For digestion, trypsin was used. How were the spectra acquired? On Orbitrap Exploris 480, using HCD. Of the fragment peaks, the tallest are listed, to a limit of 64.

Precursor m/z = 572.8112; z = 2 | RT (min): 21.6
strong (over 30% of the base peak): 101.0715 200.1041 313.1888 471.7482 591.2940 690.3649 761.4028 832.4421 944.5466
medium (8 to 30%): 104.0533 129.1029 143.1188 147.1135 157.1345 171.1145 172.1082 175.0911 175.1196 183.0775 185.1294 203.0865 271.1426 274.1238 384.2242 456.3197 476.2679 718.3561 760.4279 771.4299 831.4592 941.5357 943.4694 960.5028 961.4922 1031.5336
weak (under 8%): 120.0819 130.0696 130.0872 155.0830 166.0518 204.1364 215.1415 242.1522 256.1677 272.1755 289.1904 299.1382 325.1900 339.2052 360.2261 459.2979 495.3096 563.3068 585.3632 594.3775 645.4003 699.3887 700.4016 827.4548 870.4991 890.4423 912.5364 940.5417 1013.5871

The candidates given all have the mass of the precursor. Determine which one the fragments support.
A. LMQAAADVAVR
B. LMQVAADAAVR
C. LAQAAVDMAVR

The answer is C.

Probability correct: 0.99
Fragment ions: 832.4421 [y8]; 761.4028 [y7]; 591.2940 [y5]; 471.7482 [y9-18^2+]; 690.3649 [y6]; 101.0715 [immonium Q]; 313.1888 [b3]; 476.2679 [y4]; 960.5028 [y9]; 157.1345 [a2]; 185.1294 [b2]; 203.0865 [internal MA]; 143.1188 [internal AV-28]; 943.4694 [y9-17]; 175.1196 [y1]; 104.0533 [immonium M]; 175.0911 [internal MA-28]; 1031.5336 [y10]; 271.1426 [internal AQA]; 171.1145 [internal AV]; 384.2242 [b4]; 242.1522 [internal AAV]
Looks chimeric with: AQLADSVVAAAK, charge 2, m/z 572.33; its peaks: 147.1135 [y1]; 200.1041 [b2]; 289.1904 [y3]; 360.2261 [y4]; 459.2979 [y5]; 645.4003 [y7]; 760.4279 [y8]; 831.4592 [y9]; 944.5466 [y10]